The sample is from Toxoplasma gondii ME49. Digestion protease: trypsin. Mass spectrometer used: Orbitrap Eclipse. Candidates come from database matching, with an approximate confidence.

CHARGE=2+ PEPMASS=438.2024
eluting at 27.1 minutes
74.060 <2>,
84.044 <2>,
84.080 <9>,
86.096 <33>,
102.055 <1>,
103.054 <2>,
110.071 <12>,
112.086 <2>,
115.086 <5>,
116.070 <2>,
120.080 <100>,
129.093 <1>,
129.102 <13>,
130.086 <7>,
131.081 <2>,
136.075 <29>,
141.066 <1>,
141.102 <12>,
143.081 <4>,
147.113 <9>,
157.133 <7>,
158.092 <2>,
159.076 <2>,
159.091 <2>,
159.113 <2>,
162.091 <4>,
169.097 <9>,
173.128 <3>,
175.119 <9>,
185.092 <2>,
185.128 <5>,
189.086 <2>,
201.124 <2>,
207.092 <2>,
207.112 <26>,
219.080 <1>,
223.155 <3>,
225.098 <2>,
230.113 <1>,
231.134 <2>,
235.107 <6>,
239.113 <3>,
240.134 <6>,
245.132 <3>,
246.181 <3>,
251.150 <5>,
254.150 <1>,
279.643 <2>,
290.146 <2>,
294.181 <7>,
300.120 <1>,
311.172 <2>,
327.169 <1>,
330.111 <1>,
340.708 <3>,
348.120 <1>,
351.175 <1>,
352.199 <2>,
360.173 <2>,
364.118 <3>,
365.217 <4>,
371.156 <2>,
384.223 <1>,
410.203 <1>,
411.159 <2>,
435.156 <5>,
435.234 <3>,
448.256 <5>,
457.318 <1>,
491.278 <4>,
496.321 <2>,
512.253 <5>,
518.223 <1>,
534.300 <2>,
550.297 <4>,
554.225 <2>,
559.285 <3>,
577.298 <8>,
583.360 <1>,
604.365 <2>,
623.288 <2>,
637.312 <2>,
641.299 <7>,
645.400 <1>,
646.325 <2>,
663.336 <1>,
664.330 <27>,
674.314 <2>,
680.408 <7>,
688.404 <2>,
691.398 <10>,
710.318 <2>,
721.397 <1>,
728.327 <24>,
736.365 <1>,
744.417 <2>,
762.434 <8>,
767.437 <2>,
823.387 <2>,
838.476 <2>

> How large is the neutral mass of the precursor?
874.390 Da = 2 × (m/z − 1.00728).

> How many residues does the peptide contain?
Residue count: 7.

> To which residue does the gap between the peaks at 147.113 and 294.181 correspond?
gap=147.068; residue=phenylalanine (F); residue mass=147.068

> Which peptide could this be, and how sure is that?
1. FSEM(ox)AFK (0.99)

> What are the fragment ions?
84.044 -> immonium E-H2O, 84.080 -> immonium K-NH3, 102.055 -> immonium E, 120.080 -> immonium F, 129.102 -> y1-H2O, 130.086 -> y1-NH3, 147.113 -> y1, 207.112 -> a2, 235.107 -> b2, 294.181 -> y2, 330.111 -> int. EM(ox)A-H2O, 348.120 -> int. EM(ox)A, 364.118 -> int. SEM(ox), 365.217 -> y3, 435.156 -> int. SEM(ox)A, 448.256 -> y4-CH4SO, 512.253 -> y4, 518.223 -> b5-CH4SO, 577.298 -> y5-CH4SO, 623.288 -> y5-H2O, 641.299 -> y5, 664.330 -> y6-CH4SO, 710.318 -> y6-H2O, 728.327 -> y6
Likely co-fragmented peptide: YAPAAASPSHLVK (3+), giving 246.181 -> y2, 496.321 -> y4, 680.408 -> y6, 767.437 -> y7, 838.476 -> y8